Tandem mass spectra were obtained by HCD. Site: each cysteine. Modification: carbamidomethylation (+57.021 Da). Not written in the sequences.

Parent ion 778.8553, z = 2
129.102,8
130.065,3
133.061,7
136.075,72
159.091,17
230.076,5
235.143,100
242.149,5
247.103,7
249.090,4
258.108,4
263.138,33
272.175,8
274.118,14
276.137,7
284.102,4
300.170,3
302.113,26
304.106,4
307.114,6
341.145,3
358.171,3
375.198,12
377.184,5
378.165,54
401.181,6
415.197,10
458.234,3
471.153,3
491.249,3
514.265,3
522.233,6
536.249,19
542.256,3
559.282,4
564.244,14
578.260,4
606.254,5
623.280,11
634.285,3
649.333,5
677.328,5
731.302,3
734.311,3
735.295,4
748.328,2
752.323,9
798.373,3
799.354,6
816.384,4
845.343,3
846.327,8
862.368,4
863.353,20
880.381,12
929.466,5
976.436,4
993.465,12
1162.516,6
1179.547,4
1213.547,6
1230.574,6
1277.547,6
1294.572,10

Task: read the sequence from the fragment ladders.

The precursor sits at m/z 778.8553 with charge 2+, so the neutral mass is 1555.696 Da.

y series from the C-terminal end, starting value H2O + H+ (19.018):
y1 133.061: +114.043 = N
y2 247.103: +114.042 = N
y3 375.198: +128.095 = K
y4 522.233: +147.035 = M(+15.99)
y5 623.280: +101.047 = T
y6 752.323: +129.043 = E
y7 880.381: +128.058 = Q
y8 993.465: +113.084 = L/I
y9 1179.547: +186.082 = W
y10 1294.572: +115.025 = D
From: last y ion; to: whole peptide (MH+); difference: 262.13 = maybe V + Y; order not shown

Start at 1.007 (a proton) and follow the b series from the N-terminus:
b2 263.138: +262.131 = maybe V + Y; order not shown
b3 378.165: +115.027 = D
b4 564.244: +186.079 = W
b5 677.328: +113.084 = L/I

From these steps alone: [262.131]DWLQETM[+15.9949]KNN. L is written for L/I.

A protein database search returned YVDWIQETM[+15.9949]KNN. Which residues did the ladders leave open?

YV accounts for the 262.131 gap (calc. 262.132).
The peptide's calculated mass is 1555.698 Da.

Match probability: 99%
Fragment annotation: 133.061 -> y1; 136.075 -> Imm-Y; 159.091 -> Imm-W; 230.076 -> y2-NH3; 235.143 -> a2; 242.149 -> int IQ; 247.103 -> y2; 249.090 -> int TM[+15.9949]; 258.108 -> int QE; 263.138 -> b2; 272.175 -> int WI-CO; 274.118 -> int DW-CO; 276.137 -> int M[+15.9949]K; 300.170 -> int WI; 302.113 -> int DW; 358.171 -> y3-NH3; 375.198 -> y3; 377.184 -> int TM[+15.9949]K; 378.165 -> b3; 401.181 -> int VDW; 415.197 -> int DWI; 458.234 -> y4-CH4SO; 514.265 -> int VDWI; 522.233 -> y4; 536.249 -> a4; 559.282 -> y5-CH4SO; 564.244 -> b4; 606.254 -> y5-NH3; 623.280 -> y5; 649.333 -> a5; 677.328 -> b5; 734.311 -> y6-H2O; 735.295 -> y6-NH3; 752.323 -> y6; 816.384 -> y7-CH4SO; 862.368 -> y7-H2O; 863.353 -> y7-NH3; 880.381 -> y7; 929.466 -> y8-CH4SO; 976.436 -> y8-NH3; 993.465 -> y8; 1162.516 -> y9-NH3; 1179.547 -> y9; 1230.574 -> y10-CH4SO; 1277.547 -> y10-NH3; 1294.572 -> y10